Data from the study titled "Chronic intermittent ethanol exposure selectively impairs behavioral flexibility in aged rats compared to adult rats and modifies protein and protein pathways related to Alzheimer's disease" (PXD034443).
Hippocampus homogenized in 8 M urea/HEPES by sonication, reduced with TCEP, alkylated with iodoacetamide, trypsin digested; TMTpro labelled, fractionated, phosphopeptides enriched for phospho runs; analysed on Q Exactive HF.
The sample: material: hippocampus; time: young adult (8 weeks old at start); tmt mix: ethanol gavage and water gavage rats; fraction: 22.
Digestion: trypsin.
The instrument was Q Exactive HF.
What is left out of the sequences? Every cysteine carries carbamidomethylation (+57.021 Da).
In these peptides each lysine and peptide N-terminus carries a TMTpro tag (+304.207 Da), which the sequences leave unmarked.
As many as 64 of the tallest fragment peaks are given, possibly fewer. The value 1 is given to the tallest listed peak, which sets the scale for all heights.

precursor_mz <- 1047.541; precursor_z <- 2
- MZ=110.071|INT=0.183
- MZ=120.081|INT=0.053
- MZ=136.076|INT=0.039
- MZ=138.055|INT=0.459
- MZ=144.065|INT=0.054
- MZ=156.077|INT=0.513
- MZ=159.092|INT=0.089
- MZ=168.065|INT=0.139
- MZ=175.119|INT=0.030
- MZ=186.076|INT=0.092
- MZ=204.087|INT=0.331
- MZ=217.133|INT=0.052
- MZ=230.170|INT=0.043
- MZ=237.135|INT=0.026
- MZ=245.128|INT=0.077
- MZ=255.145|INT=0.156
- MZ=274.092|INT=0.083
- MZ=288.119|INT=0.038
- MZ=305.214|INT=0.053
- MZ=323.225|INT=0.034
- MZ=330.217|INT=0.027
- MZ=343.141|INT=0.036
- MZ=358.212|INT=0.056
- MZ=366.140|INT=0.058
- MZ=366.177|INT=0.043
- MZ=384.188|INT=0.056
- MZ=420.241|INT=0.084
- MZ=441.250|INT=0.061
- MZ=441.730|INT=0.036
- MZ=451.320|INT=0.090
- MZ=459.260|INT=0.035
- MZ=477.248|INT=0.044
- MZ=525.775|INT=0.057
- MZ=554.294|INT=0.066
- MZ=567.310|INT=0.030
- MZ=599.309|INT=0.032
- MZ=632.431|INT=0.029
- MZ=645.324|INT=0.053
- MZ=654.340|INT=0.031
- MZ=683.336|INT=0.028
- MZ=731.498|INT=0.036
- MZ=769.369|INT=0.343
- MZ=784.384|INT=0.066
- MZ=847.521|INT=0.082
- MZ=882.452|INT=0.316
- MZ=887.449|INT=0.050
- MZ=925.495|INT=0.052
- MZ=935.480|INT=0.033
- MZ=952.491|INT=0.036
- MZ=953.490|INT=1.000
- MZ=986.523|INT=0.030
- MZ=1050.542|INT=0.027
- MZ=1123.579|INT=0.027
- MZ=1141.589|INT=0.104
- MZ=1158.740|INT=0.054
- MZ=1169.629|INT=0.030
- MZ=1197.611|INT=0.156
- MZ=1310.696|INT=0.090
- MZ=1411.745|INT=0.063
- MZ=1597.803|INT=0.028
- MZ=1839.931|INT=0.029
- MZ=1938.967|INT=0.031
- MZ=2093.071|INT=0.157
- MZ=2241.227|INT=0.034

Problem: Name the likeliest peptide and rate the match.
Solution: DFSDLAPFITEGLEVH, 99%

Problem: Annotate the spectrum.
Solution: {"immonium H": 110.071, "immonium F": 120.081, "y1": 156.077, "internal-PF-CO": 217.133, "y2-H2O": 237.135, "internal-PF": 245.128, "y2": 255.145, "internal-TEG": 288.119, "whole tag": 305.214, "internal-PFI": 358.212, "y3-H2O": 366.177, "y3": 384.188, "b1": 420.241, "internal-PFIT": 459.260, "y5": 554.294, "b2": 567.310, "internal-PFITEG": 645.324, "b3": 654.340, "y6": 683.336, "b4": 769.369, "y7": 784.384, "b5": 882.452, "a6": 925.495, "b6-H2O": 935.480, "b6": 953.490, "b7": 1050.542, "y10-H2O": 1123.579, "y10": 1141.589, "b8": 1197.611, "b9": 1310.696, "b10": 1411.745, "b12": 1597.803, "b14": 1839.931}

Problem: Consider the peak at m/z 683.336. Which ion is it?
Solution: Identity of m/z 683.336: y6 - the last 6 residues (EGLEVH), charge 1+.